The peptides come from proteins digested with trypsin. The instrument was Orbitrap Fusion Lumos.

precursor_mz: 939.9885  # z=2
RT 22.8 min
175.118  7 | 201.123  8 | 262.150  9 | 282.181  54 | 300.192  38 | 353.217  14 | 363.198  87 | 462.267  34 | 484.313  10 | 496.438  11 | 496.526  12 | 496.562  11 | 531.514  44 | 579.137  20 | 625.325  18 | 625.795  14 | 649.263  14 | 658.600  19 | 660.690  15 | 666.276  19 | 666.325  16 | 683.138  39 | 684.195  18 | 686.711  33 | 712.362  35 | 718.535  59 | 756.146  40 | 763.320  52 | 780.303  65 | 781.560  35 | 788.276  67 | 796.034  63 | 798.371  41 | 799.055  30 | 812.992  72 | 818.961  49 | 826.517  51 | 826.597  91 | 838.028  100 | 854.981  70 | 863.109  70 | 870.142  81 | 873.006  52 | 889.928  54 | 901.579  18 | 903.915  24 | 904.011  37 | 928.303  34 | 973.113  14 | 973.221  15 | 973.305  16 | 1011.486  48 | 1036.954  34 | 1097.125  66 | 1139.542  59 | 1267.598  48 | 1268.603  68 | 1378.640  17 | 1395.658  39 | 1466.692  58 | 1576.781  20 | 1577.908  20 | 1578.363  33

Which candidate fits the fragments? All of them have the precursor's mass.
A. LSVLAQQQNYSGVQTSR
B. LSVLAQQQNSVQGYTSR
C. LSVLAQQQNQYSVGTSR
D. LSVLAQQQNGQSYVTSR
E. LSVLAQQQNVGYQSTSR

LSVLAQQQNGQSYVTSR, listed as D.

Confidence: 0.99
Peak annotations: {"y3": 363.198, "y11 isotope": 1268.603, "y10": 1139.542, "y13": 1466.692, "b3-H2O": 282.181, "y9": 1011.486, "y11": 1267.598, "y12": 1395.658, "b3": 300.192, "y6": 712.362, "y4": 462.267, "y5": 625.325, "y12-NH3": 1378.640, "y11-NH3(2+)": 625.795, "b5": 484.313, "y2": 262.150, "b2": 201.123, "y1": 175.118}